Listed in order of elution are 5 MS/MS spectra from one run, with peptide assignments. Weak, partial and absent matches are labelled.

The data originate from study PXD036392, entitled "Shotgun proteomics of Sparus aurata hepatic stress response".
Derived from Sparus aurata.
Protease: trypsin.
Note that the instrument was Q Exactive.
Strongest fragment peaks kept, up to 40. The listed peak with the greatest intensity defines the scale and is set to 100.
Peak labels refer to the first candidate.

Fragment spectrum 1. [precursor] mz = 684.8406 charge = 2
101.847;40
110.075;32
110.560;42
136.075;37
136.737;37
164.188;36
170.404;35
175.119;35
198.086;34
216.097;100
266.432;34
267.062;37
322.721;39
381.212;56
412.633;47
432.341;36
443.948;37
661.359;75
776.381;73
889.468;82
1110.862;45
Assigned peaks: 216.097 (b2), 889.468 (y8), 661.359 (y6), 776.381 (y7), 136.075 (imm. Y), 175.119 (y1), 198.086 (b2-H2O)
Peptide: TNYTLDVTTGQR [good, 90%]

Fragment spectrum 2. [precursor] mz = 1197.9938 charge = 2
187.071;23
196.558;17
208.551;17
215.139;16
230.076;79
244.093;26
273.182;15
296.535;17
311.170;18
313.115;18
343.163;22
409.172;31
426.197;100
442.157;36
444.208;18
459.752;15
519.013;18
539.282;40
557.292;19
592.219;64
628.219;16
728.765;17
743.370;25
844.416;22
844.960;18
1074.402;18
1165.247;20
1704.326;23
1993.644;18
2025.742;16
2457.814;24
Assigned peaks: 426.197 (b4-H2O), 230.076 (b2), 592.219 (y6), 539.282 (b5-H2O), 244.093 (y2-H2O), 743.370 (b6), 187.071 (internal AD), 343.163 (b3), 844.416 (b7), 557.292 (b5), 444.208 (b4), 215.139 (internal LT)
Peptide: DNLTLWTSENQADEGETGDGEN [good, 90%]

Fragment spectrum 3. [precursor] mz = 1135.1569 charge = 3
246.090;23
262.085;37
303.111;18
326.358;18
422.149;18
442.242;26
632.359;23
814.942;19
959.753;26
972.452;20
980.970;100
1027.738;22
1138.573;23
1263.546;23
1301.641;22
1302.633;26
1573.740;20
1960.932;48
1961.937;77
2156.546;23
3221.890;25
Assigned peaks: 980.970 (y19++), 1961.937 (y19 isotope), 1960.932 (y19), 1138.573 (y11), 632.359 (y6), 246.090 (b2), 1301.641 (y12), 972.452 (y19-NH3++), 303.111 (b3)
Peptide: NMGM[Oxidation]SGENADAWYPPGHGDVYASFSNSGLLDK [tentative, 45%]; or NM[Oxidation]GMSGENADAWYPPGHGDVYASFSNSGLLDK [speculative, 10%]

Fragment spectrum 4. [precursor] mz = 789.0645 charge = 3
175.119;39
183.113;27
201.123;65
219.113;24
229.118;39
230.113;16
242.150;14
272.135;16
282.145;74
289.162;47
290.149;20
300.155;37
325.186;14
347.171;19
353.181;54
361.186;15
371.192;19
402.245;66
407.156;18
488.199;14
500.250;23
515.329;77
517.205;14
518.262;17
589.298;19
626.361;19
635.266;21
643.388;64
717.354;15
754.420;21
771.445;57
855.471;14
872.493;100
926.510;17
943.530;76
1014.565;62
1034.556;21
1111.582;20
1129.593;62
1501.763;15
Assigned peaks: 872.493 (y7), 515.329 (y4), 943.530 (y8), 282.145 (b3-H2O), 402.245 (y3), 201.123 (a2), 643.388 (y5), 1129.593 (y10), 1014.565 (y9), 771.445 (y6), 353.181 (b4-H2O), 289.162 (y2), 175.119 (y1), 229.118 (b2), 300.155 (b3), 219.113 (internal AF), 500.250 (b5-H2O), 754.420 (y6-NH3), 1111.582 (y10-H2O), 290.149 (internal AAF), 371.192 (b4), 589.298 (b6), 626.361 (y5-NH3), 347.171 (internal FAQ), 407.156 (internal FGSD), 926.510 (y8-NH3), 518.262 (b5), 272.135 (y2-NH3), 230.113 (internal TQ), 361.186 (internal AAFA), 1501.763 (y14), 717.354 (b7), 242.150 (internal QL), 855.471 (y7-NH3)
Peptide: EVAAFAQFGSDLDAATQQLLNR [firm, 99%]

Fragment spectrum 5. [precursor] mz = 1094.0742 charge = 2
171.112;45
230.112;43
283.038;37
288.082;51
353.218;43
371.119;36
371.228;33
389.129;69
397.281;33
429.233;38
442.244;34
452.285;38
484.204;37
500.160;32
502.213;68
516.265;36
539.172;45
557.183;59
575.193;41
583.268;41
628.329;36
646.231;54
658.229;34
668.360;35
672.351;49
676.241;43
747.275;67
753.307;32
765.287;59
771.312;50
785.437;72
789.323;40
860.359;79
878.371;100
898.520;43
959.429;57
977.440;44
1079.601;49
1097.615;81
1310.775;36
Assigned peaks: 878.371 (y9), 1097.615 (b11), 860.359 (y9-H2O), 785.437 (b8), 389.129 (internal TDGD), 747.275 (y8-H2O), 765.287 (y8), 959.429 (y10-H2O), 646.231 (y7-H2O), 288.082 (internal DGD), 1079.601 (b11-H2O), 672.351 (b7), 171.112 (b2), 977.440 (y10), 230.112 (y3-H2O), 898.520 (b9), 429.233 (internal LSDI), 452.285 (b5-H2O), 397.281 (internal ALVL)
Peptide: GIVSLSDILQALVLTDGDEGTA [good, 90%]